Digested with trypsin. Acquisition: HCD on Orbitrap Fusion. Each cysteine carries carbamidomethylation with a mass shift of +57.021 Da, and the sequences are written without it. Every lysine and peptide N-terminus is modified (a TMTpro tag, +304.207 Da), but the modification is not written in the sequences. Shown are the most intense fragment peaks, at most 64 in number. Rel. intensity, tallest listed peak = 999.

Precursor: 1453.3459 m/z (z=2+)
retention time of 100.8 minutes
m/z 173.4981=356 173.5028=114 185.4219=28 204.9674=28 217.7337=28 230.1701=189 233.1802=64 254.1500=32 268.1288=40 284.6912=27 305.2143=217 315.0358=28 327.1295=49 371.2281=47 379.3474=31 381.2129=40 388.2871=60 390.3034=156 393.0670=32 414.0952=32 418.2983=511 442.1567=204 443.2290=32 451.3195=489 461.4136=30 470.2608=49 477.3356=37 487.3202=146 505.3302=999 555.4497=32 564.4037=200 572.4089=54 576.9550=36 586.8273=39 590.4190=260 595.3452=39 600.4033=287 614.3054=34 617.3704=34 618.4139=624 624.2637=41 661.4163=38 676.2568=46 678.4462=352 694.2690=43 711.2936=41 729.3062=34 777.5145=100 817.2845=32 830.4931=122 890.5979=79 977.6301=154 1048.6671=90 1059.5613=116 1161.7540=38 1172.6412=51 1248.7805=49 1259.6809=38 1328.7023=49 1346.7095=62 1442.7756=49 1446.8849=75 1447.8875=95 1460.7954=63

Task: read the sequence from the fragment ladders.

A neutral mass of 2904.677 Da follows from the precursor at m/z 1453.3459 with charge 2+.

The y series goes from the C-terminus, and its starting value is water plus a proton (19.018):
y1 451.3195: +432.3017 = K(+304.21)
y2 564.4037: +113.0842 = L/I
y3 678.4462: +114.0425 = N
y4 777.5145: +99.0683 = V
y5 890.5979: +113.0834 = L/I
y6 977.6301: +87.0322 = S
y7 1048.6671: +71.0370 = A
y8 1161.7540: +113.0869 = L/I
y9 1248.7805: +87.0265 = S
y11 1446.8849: +198.1044 = maybe P + T; order not shown
Remaining mass between the last y ion and MH+: 1458.80 = an unassigned stretch

Series: b; read from: N-terminus; start: a proton (1.007):
b1 418.2983: +417.2910 = L/I with the terminal +304.21
b2 505.3302: +87.0319 = S
b3 618.4139: +113.0837 = L/I
b5 830.4931: +212.0792 = maybe D + P; order not shown
b7 1059.5613: +229.0682 = maybe D + N; order not shown
b8 1172.6412: +113.0799 = L/I
b9 1259.6809: +87.0397 = S
b10 1346.7095: +87.0286 = S

Across the two ladders, b 1346.7095 to the complement of y 1446.8849: 113.10 = L/I

That gives LSL[212.0792][229.0682]LSSL[198.1044]SLASLVNLK; these steps do not settle the rest. L stands for leucine or isoleucine, which have the same mass.

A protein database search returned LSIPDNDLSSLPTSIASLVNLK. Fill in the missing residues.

- PD: calculated 212.080, observed 212.0792
- ND: calculated 229.070, observed 229.0682
- PT: calculated 198.100, observed 198.1044
Calculated mass 2904.667 Da; observed 2904.677 Da.

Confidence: 0.99
Marked peaks:
- b2, 505.3302
- b3, 618.4139
- b1, 418.2983
- y1, 451.3195
- y3, 678.4462
- b3-H2O, 600.4033
- a3, 590.4190
- tag ion, 305.2143
- int. PDND, 442.1567
- y2, 564.4037
- a1, 390.3034
- y6, 977.6301
- b2-H2O, 487.3202
- b5, 830.4931
- b7, 1059.5613
- y4, 777.5145
- y11 13C, 1447.8875
- y7, 1048.6671
- y5, 890.5979
- y11, 1446.8849
- b10, 1346.7095
- b8, 1172.6412
- b10-H2O, 1328.7023
- int. PDN, 327.1295
- y9, 1248.7805
- b11-NH3, 1442.7756
- int. PTSIA, 470.2608
- int. ASLV, 371.2281
- y3-NH3, 661.4163
- b9, 1259.6809
- y8, 1161.7540
- a2, 477.3356